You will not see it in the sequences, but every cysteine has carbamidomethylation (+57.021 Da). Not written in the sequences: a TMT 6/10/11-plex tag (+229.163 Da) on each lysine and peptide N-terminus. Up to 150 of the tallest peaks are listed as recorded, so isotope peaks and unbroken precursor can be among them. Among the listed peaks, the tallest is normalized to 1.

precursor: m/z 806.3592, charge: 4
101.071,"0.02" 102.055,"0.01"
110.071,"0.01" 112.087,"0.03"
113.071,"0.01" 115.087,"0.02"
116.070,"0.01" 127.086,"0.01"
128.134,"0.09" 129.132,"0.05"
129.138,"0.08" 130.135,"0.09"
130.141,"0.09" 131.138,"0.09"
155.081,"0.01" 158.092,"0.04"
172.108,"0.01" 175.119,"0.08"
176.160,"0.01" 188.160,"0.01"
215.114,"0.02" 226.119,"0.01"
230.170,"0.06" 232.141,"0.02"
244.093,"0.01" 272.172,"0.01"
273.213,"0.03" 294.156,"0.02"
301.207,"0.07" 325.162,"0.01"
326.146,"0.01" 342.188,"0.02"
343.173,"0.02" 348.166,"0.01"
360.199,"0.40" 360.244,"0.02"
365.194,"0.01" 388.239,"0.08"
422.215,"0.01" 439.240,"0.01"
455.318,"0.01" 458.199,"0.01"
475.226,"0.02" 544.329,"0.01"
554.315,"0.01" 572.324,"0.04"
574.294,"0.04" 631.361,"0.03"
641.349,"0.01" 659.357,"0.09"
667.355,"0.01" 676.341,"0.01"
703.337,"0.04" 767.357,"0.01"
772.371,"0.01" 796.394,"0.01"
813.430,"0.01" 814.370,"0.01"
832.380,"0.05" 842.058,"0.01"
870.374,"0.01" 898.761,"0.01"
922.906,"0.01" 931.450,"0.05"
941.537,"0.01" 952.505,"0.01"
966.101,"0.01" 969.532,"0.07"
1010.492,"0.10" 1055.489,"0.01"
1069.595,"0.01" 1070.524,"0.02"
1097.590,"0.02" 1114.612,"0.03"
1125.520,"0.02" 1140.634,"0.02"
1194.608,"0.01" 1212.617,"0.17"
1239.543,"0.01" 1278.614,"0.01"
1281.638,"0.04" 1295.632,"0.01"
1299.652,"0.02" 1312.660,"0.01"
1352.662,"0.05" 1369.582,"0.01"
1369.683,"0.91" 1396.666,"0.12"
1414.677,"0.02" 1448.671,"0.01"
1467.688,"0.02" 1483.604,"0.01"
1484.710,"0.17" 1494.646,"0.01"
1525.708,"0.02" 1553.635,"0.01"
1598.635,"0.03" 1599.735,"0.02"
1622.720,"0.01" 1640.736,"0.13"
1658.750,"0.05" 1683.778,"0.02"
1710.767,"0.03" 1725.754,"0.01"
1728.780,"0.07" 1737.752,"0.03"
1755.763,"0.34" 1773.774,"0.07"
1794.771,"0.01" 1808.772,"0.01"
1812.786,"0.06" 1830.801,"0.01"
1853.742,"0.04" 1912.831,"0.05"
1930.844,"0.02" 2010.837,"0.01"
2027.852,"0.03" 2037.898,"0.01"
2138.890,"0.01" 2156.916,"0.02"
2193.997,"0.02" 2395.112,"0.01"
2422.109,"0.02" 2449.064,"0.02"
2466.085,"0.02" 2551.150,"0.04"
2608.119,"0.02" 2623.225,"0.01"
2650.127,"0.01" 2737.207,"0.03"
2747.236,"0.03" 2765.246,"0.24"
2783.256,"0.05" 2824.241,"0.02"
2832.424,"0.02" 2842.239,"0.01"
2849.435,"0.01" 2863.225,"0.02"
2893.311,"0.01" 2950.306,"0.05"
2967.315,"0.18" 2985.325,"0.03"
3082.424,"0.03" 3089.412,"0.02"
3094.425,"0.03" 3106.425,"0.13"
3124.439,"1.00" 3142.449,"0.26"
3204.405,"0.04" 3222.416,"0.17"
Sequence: ASPSSPGRQDS(ph)DEDDGPQRVEEVDQGR [0.99]
Molecular formula: C122[13C]4H202N40[15N]O56P; Precursor error: +0.5 ppm; Matched intensity: 64%; Cleavages seen: 21 of 26; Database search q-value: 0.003; Species: Homo sapiens; Stretches of unproven order: P3-S4, P6-G7, S11-D12, P17-R19
Peak annotations:
* 101.071 = immonium Q
* 102.055 = immonium E
* 112.087 = immonium R-NH3
* 127.086 = internal PG-CO
* 128.134 = reporter ion
* 129.132 = reporter ion
* 129.138 = reporter ion
* 130.135 = reporter ion
* 130.141 = reporter ion
* 131.138 = reporter ion
* 155.081 = internal PG
* 158.092 = y1-NH3
* 175.119 = y1
* 215.114 = y2-NH3
* 226.119 = internal PQ
* 230.170 = whole tag
* 232.141 = y2
* 244.093 = internal QD
* 273.213 = a1
* 301.207 = b1
* 342.188 = y3-H2O
* 343.173 = y3-NH3
* 360.199 = y3
* 360.244 = a2
* 388.239 = b2
* 439.240 = internal PGRQ
* 458.199 = y4-NH3
* 475.226 = y4
* 544.329 = a4
* 554.315 = b4-H2O
* 572.324 = b4
* 574.294 = y5
* 631.361 = a5
* 641.349 = b5-H2O
* 659.357 = b5
* 676.341 = y12-H2O²⁺
* 703.337 = y6
* 813.430 = b7
* 814.370 = y7-H2O
* 832.380 = y7
* 931.450 = y8
* 941.537 = a8
* 952.505 = b8-NH3
* 969.532 = b8
* 1069.595 = a9
* 1070.524 = y9-NH3
* 1097.590 = b9
* 1194.608 = b10-H2O
* 1212.617 = b10
* 1281.638 = b11-H3PO4
* 1295.632 = y11-NH3
* 1312.660 = y11
* 1352.662 = y12-NH3
* 1369.683 = y12
* 1396.666 = b12-H3PO4
* 1467.688 = y13-NH3
* 1484.710 = y13
* 1494.646 = b12
* 1525.708 = b13-H3PO4
* 1599.735 = y14
* 1640.736 = b14-H3PO4
* 1710.767 = y15-H2O
* 1728.780 = y15
* 1755.763 = b15-H3PO4
* 1812.786 = b16-H3PO4
* 1853.742 = b15
* 1912.831 = y17-H3PO4
* 2027.852 = y18-H3PO4
* 2037.898 = b18-H3PO4
* 2193.997 = b19-H3PO4
* 2422.109 = b21-H3PO4
* 2466.085 = y22-H3PO4
* 2551.150 = b22-H3PO4
* 2737.207 = y25-H3PO4
* 2765.246 = b24-H3PO4
* 2824.241 = y26-H3PO4
* 2863.225 = b24
* 2893.311 = b25-H3PO4
* 2950.306 = b26-H3PO4
* 3222.416 = parent

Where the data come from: The specimen is from Homo sapiens. Experimental condition: strain: SPC2 induced pluripotent stem cell line; material: iPSC-derived alveolar epithelial type 2 cells; time: day 113 of differentiation; medium: CK+DCI medium, 3D Matrigel alveolospheres. The proteins underwent trypsin digestion. The measurements were made on Q Exactive HF-X. Where isotope peaks gave a fragment's charge, it was converted to its singly charged m/z.